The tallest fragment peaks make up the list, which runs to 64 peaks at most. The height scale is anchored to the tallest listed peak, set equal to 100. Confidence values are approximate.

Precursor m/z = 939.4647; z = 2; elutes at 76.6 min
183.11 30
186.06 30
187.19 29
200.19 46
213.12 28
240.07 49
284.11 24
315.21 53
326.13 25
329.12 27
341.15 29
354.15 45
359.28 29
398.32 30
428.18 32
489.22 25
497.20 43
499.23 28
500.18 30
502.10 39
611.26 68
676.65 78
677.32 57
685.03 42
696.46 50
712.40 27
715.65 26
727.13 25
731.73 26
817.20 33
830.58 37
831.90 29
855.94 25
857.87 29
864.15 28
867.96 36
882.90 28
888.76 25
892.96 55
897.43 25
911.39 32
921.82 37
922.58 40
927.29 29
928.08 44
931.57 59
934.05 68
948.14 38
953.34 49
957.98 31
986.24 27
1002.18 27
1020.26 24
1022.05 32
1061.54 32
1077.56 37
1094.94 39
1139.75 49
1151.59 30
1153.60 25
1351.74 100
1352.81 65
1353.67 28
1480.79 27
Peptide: LVAGWPTAEAEAC(cam)YLAR
Confidence in the match: probable, 90%
Modified residues: carbamidomethylation on C13
Molecular formula: C84H128N22O25S
Theoretical neutral mass: 1876.9142 Da
Precursor error: +0.4 ppm
Share of listed intensity explained: 21%
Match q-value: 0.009
Precursor neutral mass: 1876.915 Da
Order not shown by the fragments: P6-T7, A8-E9, A10-Y14, L15-R17
Fragment ions:
1351.74  y(12)
676.65  y(12)²⁺
1352.81  y(12) 13C
953.34  y(8)
341.15  b(4)
359.28  y(3)
882.90  y(16)²⁺
213.12  b(2)
499.23  a(5)
897.43  a(9)
1153.60  y(10)
284.11  b(3)

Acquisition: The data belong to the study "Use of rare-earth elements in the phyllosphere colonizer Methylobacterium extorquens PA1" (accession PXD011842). organism=Methylorubrum extorquens PA1. The sample: strain: PA1; material: bacterial cells; setting: in planta (Arabidopsis thaliana phyllosphere). Digestion of the proteins employed trypsin. MS instrument: Orbitrap Fusion | fragmentation: HCD. Low-resolution MS/MS; allow 0.5 m/z on fragment masses.